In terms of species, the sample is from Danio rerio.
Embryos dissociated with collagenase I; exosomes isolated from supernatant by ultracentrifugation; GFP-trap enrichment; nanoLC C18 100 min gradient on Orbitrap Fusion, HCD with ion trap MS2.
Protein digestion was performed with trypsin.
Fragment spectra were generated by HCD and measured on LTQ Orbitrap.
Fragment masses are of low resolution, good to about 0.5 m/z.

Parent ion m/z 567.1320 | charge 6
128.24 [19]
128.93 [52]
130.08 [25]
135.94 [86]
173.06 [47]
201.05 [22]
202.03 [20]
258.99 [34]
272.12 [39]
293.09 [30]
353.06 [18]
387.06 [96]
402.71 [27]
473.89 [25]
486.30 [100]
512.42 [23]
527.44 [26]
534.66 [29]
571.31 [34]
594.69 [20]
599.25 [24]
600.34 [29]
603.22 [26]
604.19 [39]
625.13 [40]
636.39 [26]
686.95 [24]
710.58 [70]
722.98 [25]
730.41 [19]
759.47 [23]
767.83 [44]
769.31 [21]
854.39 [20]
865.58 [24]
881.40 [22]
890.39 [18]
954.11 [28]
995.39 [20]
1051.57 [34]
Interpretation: RTEVLTSLYEEAVKEDN(deam)TIHWTRPQKPR (good, 85%) or other (speculative, 15%)
Chemical formula: C149H237N43O48; Calculated monoisotopic mass: 3396.7426 Da; Precursor error: +1.7 ppm; Backbone bonds with an ion: 10 of 27; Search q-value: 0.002; Taxon: Bos taurus; Neutral mass: 3396.748 Da
Peak assignments:
128.93 → a1
135.94 → Imm-Y
272.12 → y2
387.06 → b3
486.30 → b4
534.66 → y8++ or b14-H2O+++
599.25 → b5
603.22 → y9++
625.13 → y5
636.39 → y15+++
710.58 → y11++
767.83 → y12++
769.31 → b7-H2O
890.39 → y14++
954.11 → y15++